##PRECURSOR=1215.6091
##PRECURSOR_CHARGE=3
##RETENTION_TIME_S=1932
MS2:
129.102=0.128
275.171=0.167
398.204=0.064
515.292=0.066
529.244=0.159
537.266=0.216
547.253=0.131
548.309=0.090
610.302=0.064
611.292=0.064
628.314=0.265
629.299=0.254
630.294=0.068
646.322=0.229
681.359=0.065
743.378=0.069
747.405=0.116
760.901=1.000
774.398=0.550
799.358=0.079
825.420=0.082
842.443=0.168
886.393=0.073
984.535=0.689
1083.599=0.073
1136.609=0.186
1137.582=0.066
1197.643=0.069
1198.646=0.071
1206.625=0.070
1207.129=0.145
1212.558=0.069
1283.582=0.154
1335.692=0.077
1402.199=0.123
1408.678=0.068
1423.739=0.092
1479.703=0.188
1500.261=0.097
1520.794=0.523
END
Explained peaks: 760.901 [y14^2]; 984.535 [y9]; 774.398 [y7]; 1520.794 [y14]; 628.314 [b6-H2O]; 629.299 [b6-NH3]; 646.322 [b6]; 537.266 [internal PPENV]; 842.443 [b8]; 275.171 [y2]; 529.244 [b5-H2O]; 547.253 [b5]; 1402.199 [y28^2]; 1500.261 [y30^2]; 548.309 [y5]; 825.420 [b8-NH3]; 1083.599 [y10]; 1198.646 [y11 isotope]; 1197.643 [y11]; 743.378 [b7]; 398.204 [internal VPNS]
Proposed sequence: MNTSLVPVPNSVSPSGAASQEAPPENVPLPESSVKQ
Est. probability: 0.90
PTMs: none
Chemical formula: C156H254N42O56S
Calculated monoisotopic mass: 3643.8040 Da
Precursor mass error: +0.4 ppm
Explained intensity: 73%
Backbone bonds with an ion: 11 of 35
From protein: Lipoprotein (Amuc_1622, B2ULZ8)

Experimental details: Sample from Akkermansia muciniphila ATCC BAA-835. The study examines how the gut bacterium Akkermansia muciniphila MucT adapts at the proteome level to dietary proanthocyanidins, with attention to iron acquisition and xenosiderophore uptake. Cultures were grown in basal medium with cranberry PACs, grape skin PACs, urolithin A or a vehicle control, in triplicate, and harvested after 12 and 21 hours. Recorded for this sample: strain: MucT (ATCC BAA-835); material: cells; medium: basal medium; treatment: vehicle control; time: 12 h. Digest: trypsin. How were the spectra acquired? On Orbitrap Exploris 480, using HCD.